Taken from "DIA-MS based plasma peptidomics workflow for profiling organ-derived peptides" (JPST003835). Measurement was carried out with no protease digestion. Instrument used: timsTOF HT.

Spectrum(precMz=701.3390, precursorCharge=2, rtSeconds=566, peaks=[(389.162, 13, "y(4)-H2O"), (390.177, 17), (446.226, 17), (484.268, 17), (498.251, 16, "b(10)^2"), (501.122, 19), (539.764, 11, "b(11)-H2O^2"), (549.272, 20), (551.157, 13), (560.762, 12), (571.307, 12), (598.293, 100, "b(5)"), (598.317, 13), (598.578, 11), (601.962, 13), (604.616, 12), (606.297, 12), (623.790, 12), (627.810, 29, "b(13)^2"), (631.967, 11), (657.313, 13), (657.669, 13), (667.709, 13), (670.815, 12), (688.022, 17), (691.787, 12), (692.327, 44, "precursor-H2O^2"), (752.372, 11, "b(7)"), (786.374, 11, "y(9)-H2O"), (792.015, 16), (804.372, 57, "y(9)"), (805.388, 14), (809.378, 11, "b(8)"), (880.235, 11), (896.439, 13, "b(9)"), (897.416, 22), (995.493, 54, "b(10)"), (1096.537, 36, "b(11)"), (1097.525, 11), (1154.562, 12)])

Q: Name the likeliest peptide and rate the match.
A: NRTPEPGGSVTGTE - 99%